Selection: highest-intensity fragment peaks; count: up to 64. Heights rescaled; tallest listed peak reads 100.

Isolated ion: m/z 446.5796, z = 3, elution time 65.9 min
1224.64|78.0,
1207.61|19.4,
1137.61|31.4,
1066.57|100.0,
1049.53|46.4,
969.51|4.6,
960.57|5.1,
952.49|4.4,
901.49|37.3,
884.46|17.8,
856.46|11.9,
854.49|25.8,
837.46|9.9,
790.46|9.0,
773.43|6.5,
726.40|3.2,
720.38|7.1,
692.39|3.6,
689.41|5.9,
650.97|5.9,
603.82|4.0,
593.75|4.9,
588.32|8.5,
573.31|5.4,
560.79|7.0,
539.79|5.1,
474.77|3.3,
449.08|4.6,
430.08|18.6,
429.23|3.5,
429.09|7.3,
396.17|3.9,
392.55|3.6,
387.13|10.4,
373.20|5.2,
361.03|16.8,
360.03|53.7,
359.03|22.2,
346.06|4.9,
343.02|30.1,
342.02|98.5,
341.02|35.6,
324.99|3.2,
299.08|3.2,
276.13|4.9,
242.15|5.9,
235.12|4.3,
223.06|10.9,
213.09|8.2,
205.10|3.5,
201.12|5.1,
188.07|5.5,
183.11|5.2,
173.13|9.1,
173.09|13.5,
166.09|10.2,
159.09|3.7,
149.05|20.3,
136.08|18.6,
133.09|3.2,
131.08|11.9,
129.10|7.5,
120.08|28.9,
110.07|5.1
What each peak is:
ion	m/z
y8	1066.57
y10	1224.64
y9	1137.61
imm(F)	120.08
y6	854.49
y10-17	1207.61
imm(Y)	136.08
y1	166.09
y6-17	837.46
a2	173.13
internal PD	213.09
y9-17^2	560.79
internal PDKRIY	773.43
b2-18	183.11
b2	201.12
y2-18	276.13
y7	969.51
y7-17	952.49
y10-18^2	603.82
y5	726.40
Peptide call: ISAPDKRIYQF [0.99]
Mods: none; Formula: C62H96N16O17; Theoretical neutral mass: 1336.7139 Da; Mass error: +2.3 ppm; Explained intensity: 39%; Bond coverage: 7 of 10; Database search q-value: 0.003; Protein: Src kinase-associated phosphoprotein 2 (SKAP2, O75563); Residues: 189-199; Measured neutral mass: 1336.717 Da

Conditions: The sample was sourced from Homo sapiens. Recorded for this sample: material: primary tumor tissue (colon); clinical group: colorectal adenocarcinoma; extract: HLA class I peptides (W6/32 immunoprecipitation). No protease step here; the peptides were measured undigested. Instrument for these spectra: Orbitrap Ascend.